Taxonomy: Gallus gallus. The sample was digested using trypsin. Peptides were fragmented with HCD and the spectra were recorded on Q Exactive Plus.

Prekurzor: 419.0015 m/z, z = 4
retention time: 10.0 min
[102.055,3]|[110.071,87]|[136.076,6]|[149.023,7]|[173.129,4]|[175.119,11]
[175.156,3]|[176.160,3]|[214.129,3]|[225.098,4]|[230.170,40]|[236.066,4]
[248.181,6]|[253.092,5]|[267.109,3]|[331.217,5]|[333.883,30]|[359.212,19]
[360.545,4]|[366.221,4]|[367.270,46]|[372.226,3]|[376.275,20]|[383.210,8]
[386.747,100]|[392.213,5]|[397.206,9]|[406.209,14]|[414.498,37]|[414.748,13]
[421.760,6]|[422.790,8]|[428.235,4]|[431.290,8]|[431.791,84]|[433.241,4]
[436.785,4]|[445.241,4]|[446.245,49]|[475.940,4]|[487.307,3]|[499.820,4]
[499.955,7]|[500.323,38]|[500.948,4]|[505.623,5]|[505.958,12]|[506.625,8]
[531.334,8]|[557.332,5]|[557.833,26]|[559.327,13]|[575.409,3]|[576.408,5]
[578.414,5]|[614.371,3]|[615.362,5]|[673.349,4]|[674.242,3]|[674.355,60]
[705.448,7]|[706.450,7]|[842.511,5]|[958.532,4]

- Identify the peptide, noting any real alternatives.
  1. (tmt)-ESIDHEK(tmt)K(tmt) (secure)

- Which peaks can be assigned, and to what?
  y1 = 376.28 | y2^2 = 367.27 | y3^2 = 431.79 | y4^2 = 500.32 | y4^3 = 333.88 | y5^2 = 557.83 | y5^3 = 372.23 | y6^2 = 614.37 | b1 = 359.21 | b2 = 446.25 | b3 = 559.33 | b4 = 674.36 | b5^2 = 406.21 | b7^3 = 433.24 | y3-H2O^2 = 422.79 | b2-H2O = 428.24 | b5-H2O^2 = 397.21 | a1 = 331.22 | a3 = 531.33 | p-H2O^4 = 414.50 | p-NH3^4 = 414.75 | internal DH-CO = 225.10 | internal DH = 253.09 | internal HE = 267.11 | internal EK(tmt) = 487.31 | immonium E = 102.06 | immonium H = 110.07 | whole tag = 230.17

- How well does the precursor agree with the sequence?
  The theoretical m/z is 419.0014, which gives an error of +0.3 ppm.

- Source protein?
  Ribosomal protein S6 kinase (RPS6KA3, A0A1D5NWT4), residues 217 to 224.